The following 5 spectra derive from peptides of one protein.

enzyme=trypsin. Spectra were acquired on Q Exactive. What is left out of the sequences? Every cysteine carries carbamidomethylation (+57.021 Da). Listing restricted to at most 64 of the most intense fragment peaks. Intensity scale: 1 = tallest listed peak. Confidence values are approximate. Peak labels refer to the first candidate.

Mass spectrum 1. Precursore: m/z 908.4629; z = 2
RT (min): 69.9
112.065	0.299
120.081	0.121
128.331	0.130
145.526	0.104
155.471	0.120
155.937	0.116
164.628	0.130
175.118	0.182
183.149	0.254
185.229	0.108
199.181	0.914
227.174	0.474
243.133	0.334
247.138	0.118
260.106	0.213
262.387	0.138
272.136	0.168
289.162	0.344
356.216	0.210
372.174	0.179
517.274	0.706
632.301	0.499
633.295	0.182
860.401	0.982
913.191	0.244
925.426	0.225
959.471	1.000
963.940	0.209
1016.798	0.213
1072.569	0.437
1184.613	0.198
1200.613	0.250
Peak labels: 175.118 is y1 +R | 289.162 is y2 +N | 517.274 is y4 +VE | 632.301 is y5 +D | 860.401 is y7 +ID | 959.471 is y8 +V | 1072.569 is y9 +L | 1200.613 is y10 +Q | 227.174 is b2 +IL | 356.216 is b3 +E | 1184.613 is b10 | 272.136 is y2-17 | 199.181 is a2 | 243.133 is LE internal | 260.106 is MQ internal | 372.174 is LEE internal
First choice: ILEEMQLVIDDVENR
Confidence: 0.99

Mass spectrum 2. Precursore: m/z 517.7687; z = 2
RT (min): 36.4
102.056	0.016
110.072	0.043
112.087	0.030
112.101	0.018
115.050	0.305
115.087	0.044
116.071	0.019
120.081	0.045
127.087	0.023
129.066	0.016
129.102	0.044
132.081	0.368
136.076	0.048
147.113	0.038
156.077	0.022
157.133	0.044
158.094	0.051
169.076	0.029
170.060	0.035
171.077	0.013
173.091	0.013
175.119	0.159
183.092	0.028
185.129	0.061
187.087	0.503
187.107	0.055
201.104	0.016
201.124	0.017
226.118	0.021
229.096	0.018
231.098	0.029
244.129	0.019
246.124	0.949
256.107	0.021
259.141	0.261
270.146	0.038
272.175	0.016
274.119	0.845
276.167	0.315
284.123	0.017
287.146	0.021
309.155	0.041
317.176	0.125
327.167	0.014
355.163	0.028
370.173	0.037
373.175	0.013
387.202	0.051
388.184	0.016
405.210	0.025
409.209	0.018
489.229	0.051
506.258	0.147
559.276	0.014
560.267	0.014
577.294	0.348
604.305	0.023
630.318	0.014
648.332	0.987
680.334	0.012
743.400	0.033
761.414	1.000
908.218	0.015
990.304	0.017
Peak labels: 175.119 is y1 +R | 276.167 is y2 +T | 405.210 is y3 +E | 506.258 is y4 +T | 577.294 is y5 +A | 648.332 is y6 +A | 761.414 is y7 +L | 274.119 is b2 +SW | 387.202 is b3 +L | 158.094 is y1-17 | 259.141 is y2-17 | 388.184 is y3-17 | 489.229 is y4-17 | 560.267 is y5-17 | 743.400 is y7-18 | 256.107 is b2-18 | 246.124 is a2 | 157.133 is LA-28 internal | 173.091 is AT internal | 185.129 is LA internal | 226.118 is AAT-18 internal | 231.098 is TE internal | 244.129 is AAT internal | 373.175 is AATE internal | 102.056 is E immonium | 112.087 is R-17 immonium
First choice: SWLAATETR
Confidence: 0.99

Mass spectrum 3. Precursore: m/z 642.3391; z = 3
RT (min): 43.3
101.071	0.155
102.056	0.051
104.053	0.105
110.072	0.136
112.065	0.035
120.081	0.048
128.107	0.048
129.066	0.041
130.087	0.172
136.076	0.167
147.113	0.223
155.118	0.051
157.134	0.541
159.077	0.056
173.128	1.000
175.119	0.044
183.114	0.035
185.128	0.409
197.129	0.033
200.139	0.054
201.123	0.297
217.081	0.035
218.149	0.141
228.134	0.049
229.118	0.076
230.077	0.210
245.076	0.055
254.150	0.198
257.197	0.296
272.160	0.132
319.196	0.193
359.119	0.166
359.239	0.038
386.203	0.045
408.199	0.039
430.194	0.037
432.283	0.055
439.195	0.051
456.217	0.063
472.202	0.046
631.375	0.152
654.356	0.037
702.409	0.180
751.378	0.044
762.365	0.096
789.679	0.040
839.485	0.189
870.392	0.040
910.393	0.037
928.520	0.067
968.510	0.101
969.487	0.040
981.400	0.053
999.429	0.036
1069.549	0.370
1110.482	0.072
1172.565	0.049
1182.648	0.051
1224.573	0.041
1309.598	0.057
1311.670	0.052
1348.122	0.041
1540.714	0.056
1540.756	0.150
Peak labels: 147.113 is y1 +K | 218.149 is y2 +A | 319.196 is y3 +T | 432.283 is y4 +I | 631.375 is y6 +AQ | 702.409 is y7 +A | 839.485 is y8 +H | 968.510 is y9 +E | 1069.549 is y10 +T | 1182.648 is y11 +L | 1311.670 is y12 +E | 1540.756 is y14 +ND | 185.128 is b2 +IA | 272.160 is b3 +S | 130.087 is y1-17 | 200.139 is y2-18 | 201.123 is y2-17 | 762.365 is y14-17^2+ | 254.150 is b3-18 | 157.134 is a2 | 159.077 is AS internal | 217.081 is DE-28 internal | 228.134 is IN internal | 230.077 is ND internal | 245.076 is DE internal | 359.119 is NDE internal | 386.203 is ASIN internal | 408.199 is HAAQ internal | 430.194 is SIND internal | 439.195 is TEHA internal | 472.202 is INDE internal | 101.071 is Q immonium | 102.056 is E immonium | 110.072 is H immonium
First choice: IASINDELTEHAAQITAK
Confidence: 0.99

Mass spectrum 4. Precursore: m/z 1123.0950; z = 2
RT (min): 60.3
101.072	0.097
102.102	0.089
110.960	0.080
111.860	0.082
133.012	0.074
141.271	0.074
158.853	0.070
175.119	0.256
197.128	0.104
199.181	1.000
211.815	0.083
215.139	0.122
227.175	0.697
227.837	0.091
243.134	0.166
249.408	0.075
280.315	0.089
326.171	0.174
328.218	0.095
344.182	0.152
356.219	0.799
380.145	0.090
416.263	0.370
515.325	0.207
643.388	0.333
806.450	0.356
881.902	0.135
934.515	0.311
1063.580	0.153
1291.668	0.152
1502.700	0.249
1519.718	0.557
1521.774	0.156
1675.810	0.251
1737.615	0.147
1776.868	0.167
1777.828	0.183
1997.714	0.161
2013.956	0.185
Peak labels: 175.119 is y1 +R | 416.263 is y3 +QI | 515.325 is y4 +V | 643.388 is y5 +Q | 806.450 is y6 +Y | 934.515 is y7 +Q | 1675.810 is y14 | 1776.868 is y15 +T | 227.175 is b2 +II | 356.219 is b3 +E | 1502.700 is y12-17 | 199.181 is a2 | 328.218 is a3 | 197.128 is LT-18 internal | 215.139 is LT internal | 243.134 is IE internal | 326.171 is ELT-18 internal | 344.182 is ELT internal | 101.072 is Q immonium
First choice: IIELTGVNDDLQQYQVQIR
Confidence: 0.99

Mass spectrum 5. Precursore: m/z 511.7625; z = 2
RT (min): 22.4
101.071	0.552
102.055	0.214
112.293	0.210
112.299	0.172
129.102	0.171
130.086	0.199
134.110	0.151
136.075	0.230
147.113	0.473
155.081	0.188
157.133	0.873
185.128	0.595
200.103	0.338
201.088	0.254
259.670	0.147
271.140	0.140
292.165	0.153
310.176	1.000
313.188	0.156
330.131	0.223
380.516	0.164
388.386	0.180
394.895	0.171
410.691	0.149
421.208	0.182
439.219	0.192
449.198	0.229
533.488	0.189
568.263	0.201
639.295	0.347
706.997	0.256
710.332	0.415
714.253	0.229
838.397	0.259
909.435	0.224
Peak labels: 147.113 is y1 +K | 310.176 is y2 +Y | 439.219 is y3 +E | 568.263 is y4 +E | 639.295 is y5 +A | 710.332 is y6 +A | 838.397 is y7 +Q | 909.435 is y8 +A | 185.128 is b2 +IA | 313.188 is b3 +Q | 129.102 is y1-18 | 130.086 is y1-17 | 292.165 is y2-18 | 421.208 is y3-18 | 410.691 is y7-18^2+ | 157.133 is a2 | 200.103 is AQ internal | 201.088 is AE internal | 271.140 is AQA internal | 330.131 is AEE internal | 101.071 is Q immonium | 102.055 is E immonium | 136.075 is Y immonium
First choice: IAQAAEEYK
Confidence: 0.99

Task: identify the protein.
Uncharacterized protein (TPE_0320, S6A2M9, Treponema pedis).

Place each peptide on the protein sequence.
ILEEMQLVIDDVENR (179-193), IAQAAEEYK (519-527), IASINDELTEHAAQITAK (697-714), IIELTGVNDDLQQYQVQIR (877-895), SWLAATETR (999-1007).

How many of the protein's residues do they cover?
The peptides include 70 of the 1081 residues of the protein (6%).